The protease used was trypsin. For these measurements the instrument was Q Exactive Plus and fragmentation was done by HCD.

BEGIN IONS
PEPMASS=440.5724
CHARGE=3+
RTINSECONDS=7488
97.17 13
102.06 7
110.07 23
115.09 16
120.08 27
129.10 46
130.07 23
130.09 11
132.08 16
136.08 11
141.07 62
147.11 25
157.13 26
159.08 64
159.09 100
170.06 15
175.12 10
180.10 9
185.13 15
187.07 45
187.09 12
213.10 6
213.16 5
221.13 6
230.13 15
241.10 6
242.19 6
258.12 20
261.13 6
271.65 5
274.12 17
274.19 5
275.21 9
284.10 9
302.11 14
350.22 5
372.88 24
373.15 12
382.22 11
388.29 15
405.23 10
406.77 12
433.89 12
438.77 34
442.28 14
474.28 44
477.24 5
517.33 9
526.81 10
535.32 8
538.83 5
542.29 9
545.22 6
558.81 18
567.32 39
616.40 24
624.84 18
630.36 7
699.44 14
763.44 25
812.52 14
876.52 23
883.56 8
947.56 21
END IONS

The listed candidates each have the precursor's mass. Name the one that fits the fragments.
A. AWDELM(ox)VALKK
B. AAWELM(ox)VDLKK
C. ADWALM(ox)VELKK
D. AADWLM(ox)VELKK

Choose C, ADWALM(ox)VELKK.

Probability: 99%
Identified fragments:
mz,ion
102.06,E immonium
129.10,y1-H2O
130.09,y1-NH3
147.11,y1
157.13,int(AL-CO)
159.08,a2
159.09,W immonium
185.13,int(AL)
187.07,b2
230.13,int(WA-CO)
242.19,int(LK)
258.12,int(WA)
261.13,int(LM(ox))
274.12,int(DW-CO)
275.21,y2
302.11,int(DW)
350.22,y6-CH4SO++
373.15,b3
382.22,y6++
388.29,y3
406.77,y7-CH4SO++
438.77,y7++
442.28,y8-CH4SO++
474.28,y8++
517.33,y4
535.32,y9-CH4SO++
558.81,y9-NH3++
567.32,y9++
616.40,y5
624.84,y10++
699.44,y6-CH4SO
763.44,y6
812.52,y7-CH4SO
876.52,y7
883.56,y8-CH4SO
947.56,y8